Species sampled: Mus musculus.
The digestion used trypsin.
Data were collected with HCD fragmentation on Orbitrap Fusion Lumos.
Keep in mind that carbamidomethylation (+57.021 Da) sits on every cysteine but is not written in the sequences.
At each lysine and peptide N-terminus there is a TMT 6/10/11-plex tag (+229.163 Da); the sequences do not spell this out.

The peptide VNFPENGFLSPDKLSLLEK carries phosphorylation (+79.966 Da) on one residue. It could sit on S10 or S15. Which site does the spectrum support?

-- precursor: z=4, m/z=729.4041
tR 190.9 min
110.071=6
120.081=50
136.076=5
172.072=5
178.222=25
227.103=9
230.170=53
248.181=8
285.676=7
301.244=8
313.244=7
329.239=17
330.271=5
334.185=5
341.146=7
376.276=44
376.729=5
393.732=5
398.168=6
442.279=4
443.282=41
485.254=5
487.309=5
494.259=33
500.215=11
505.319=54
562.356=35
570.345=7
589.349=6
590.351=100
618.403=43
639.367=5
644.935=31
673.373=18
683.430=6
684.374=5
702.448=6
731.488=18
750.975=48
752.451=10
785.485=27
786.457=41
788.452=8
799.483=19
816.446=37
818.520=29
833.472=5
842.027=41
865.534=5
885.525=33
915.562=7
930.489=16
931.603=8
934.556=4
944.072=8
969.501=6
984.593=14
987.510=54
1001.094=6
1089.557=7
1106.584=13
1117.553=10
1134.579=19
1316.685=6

Modified at S10: VNFPENGFLS(ph)PDKLSLLEK. For y_7^2+ at 644.935, y_9^2+ at 750.975 and y_5 at 818.520, S10 gives a match and placement on S15 gives none.

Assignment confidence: high
Peak identities: 120.081 = imm. F; 172.072 = internal-NG; 227.103 = internal-PE; 230.170 = intact tag; 301.244 = a_1; 329.239 = b_1; 341.146 = internal-PEN; 376.276 = y_1; 398.168 = internal-PENG; 443.282 = b_2; 487.309 = y_2-H2O; 505.319 = y_2; 562.356 = a_3; 570.345 = internal-PDK; 590.351 = b_3; 618.403 = y_3; 644.935 = y_7^2+; 683.430 = internal-PDKL; 702.448 = y_8^2+; 731.488 = y_4; 750.975 = y_9^2+; 785.485 = y_10-H3PO4^2+; 788.452 = a_5; 816.446 = b_5; 818.520 = y_5; 842.027 = y_11-H3PO4^2+; 915.562 = y_12-H3PO4^2+; 930.489 = b_6; 931.603 = y_6; 944.072 = y_13-H3PO4^2+; 969.501 = b_7-H2O; 987.510 = b_7; 1001.094 = y_14-H3PO4^2+; 1106.584 = a_8; 1117.553 = b_8-NH3; 1134.579 = b_8; 1316.685 = b_10-H3PO4